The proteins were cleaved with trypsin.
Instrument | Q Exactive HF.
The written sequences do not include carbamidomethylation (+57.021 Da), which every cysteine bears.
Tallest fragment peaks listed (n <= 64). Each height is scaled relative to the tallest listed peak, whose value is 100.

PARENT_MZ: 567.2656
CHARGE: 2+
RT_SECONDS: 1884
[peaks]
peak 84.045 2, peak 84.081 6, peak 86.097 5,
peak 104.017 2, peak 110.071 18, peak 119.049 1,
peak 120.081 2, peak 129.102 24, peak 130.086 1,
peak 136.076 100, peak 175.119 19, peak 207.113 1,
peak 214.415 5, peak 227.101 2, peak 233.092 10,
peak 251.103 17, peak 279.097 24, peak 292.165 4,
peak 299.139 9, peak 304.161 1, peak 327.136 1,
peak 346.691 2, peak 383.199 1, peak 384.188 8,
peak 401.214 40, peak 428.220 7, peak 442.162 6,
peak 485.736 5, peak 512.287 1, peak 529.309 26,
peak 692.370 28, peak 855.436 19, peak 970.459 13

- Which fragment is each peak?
  175.119 [y(1)], 304.161 [y(2)], 401.214 [y(3)], 529.309 [y(4)], 692.370 [y(5)], 346.691 [y(5)++], 855.436 [y(6)], 428.220 [y(6)++], 970.459 [y(7)], 485.736 [y(7)++], 279.097 [b(2)], 442.162 [b(3)], 383.199 [y(3)-H2O], 384.188 [y(3)-NH3], 512.287 [y(4)-NH3], 251.103 [a(2)], 227.101 [int PE], 292.165 [int YK], 299.139 [int YY-CO], 327.136 [int YY], 84.045 [immonium E-H2O], 84.081 [immonium K-NH3], 136.076 [immonium Y]

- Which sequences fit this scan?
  {"YDYYKPER": "firm"}

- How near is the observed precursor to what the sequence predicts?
  The calculated m/z is 567.2667, so the error is -2.0 ppm.

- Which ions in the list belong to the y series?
  y1, y2, y3, y4, y5, y6 and y7.